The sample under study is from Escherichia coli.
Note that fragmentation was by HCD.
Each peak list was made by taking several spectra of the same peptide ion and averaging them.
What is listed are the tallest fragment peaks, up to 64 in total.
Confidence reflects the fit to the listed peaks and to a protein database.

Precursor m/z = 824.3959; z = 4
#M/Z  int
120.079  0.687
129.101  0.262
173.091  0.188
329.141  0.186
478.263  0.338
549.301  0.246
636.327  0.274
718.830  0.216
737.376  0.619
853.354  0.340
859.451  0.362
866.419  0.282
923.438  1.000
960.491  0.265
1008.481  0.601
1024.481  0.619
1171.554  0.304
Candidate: EAEGSHIM[Oxidation]LGAQNVDLNLSGAFTGETSAAM[Oxidation]LK (prob. 0.90)
Formula: C138H224N38O51S2 | Monoisotopic mass: 3293.5544 Da | Matched intensity: 86% | Backbone bonds with an ion: 8 of 31 | Protein match: Triosephosphate isomerase (tpiA, P0A858) | Residues whose order the peaks leave open: E1-A21, A29-K32
Peaks accounted for: Imm-F = 120.08, y1-H2O = 129.10, a2 = 173.09, int. NVD = 329.14, y4 = 478.26, y5 = 549.30, y6 = 636.33, b14-NH3 2+ = 718.83, y7 = 737.38, y9-CH4SO = 859.45, y8 = 866.42, y9 = 923.44, y10-CH4SO = 960.49, y10 = 1024.48, y11 = 1171.55